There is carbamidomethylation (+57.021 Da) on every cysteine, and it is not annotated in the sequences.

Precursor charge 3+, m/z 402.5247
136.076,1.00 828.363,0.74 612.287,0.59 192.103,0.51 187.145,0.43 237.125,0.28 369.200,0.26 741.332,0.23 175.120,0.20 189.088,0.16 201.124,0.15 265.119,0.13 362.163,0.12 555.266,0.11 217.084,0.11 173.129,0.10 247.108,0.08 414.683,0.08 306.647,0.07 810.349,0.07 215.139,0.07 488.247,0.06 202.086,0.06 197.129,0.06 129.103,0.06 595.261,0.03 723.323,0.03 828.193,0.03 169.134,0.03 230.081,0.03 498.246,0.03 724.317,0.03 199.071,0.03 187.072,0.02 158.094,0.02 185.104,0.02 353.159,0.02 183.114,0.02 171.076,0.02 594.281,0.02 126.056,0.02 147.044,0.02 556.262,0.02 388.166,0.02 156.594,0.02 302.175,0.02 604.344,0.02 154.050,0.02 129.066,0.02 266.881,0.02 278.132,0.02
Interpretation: YTISEGGEGHR
Reliability: 99%
Modifications: none | Formula: C50H76N16O19 | Error: +4.1 ppm | Explained intensity: 84% | From protein: Small ribosomal subunit protein RACK1z (RACK1A, O24456) | Residues: 140-150 | Observed mass: 1204.552 Da
Peak labels:
| m/z | ion |
|---|---|
| 136.076 | immonium Y |
| 156.594 | y2++ |
| 158.094 | y1-NH3 |
| 173.129 | int IS-CO |
| 175.120 | y1 |
| 183.114 | int IS-H2O |
| 185.104 | y3++ |
| 187.072 | int EG |
| 187.145 | int TI-CO |
| 189.088 | int SE-CO |
| 197.129 | int TI-H2O |
| 199.071 | int SE-H2O |
| 201.124 | int IS |
| 215.139 | int TI |
| 217.084 | int SE |
| 237.125 | a2 |
| 247.108 | b2-H2O |
| 265.119 | b2 |
| 278.132 | y5++ |
| 302.175 | int TIS |
| 306.647 | y6++ |
| 362.163 | y7-H2O++ |
| 369.200 | y3 |
| 414.683 | y8++ |
| 498.246 | y4 |
| 555.266 | y5 |
| 594.281 | b5 |
| 595.261 | y6-NH3 |
| 612.287 | y6 |
| 723.323 | y7-H2O |
| 741.332 | y7 |
| 810.349 | y8-H2O |
| 828.363 | y8 |

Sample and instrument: The sample under study is from Arabidopsis thaliana. The proteins underwent trypsin digestion. Data were collected on Q Exactive.